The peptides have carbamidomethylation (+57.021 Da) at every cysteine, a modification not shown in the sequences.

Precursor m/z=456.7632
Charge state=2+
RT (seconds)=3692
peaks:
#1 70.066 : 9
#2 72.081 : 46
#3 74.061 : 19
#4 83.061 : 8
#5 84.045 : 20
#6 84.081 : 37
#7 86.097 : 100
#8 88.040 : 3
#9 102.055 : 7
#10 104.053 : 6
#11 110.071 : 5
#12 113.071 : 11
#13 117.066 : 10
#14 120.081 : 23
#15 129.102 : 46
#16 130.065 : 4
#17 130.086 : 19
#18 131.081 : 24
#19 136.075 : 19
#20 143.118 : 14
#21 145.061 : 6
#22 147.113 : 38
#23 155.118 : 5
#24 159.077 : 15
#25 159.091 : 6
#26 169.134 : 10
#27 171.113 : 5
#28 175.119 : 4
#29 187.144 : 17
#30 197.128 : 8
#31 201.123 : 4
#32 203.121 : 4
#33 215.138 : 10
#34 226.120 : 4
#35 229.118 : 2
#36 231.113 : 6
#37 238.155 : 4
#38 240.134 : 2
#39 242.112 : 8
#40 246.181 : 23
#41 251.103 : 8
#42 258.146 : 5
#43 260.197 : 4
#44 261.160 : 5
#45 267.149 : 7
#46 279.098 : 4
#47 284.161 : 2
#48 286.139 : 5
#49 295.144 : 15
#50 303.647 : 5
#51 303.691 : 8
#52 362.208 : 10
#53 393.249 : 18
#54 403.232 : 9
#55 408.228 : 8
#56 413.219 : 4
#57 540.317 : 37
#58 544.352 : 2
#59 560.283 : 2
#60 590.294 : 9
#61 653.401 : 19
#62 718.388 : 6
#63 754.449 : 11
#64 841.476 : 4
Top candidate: ASTLFFVK (prob. 0.99)
PTMs: none
Monoisotopic mass: 911.5117 Da
Precursor error: +0.2 ppm
Share of listed intensity explained: 69%
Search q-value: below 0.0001
From protein: UDP-N-acetylmuramoyl-L-alanyl-D-glutamate--L-lysine ligase (murE, Q8DST2)
Species: Streptococcus mutans
Ions assigned: imm(L/I) (86.10), y(1)-H2O (129.10), imm(V) (72.08), y(1) (147.11), imm(K-NH3) (84.08), y(4) (540.32), a(2) (131.08), y(2) (246.18), imm(F) (120.08), imm(T) (74.06), y(1)-NH3 (130.09), y(5) (653.40), y(3) (393.25), internal-TL-CO (187.14), internal-FF (295.14), b(2) (159.08), y(6) (754.45), internal-TL (215.14), internal-TLF (362.21), b(3)-H2O (242.11), internal-LFF (408.23), internal-TL-H2O (197.13), internal-FF-CO (267.15), internal-LF (261.16), y(7) (841.48)

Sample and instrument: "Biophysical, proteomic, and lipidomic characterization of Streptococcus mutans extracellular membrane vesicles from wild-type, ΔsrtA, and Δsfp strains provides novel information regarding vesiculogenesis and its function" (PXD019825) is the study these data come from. The sample was obtained from Streptococcus mutans serotype C. The sample: material: cytoplasmic membrane; medium: Terleckyj defined medium; genotype: wild type. Enzyme used for proteolysis: trypsin. What were the spectra measured on? Q Exactive HF.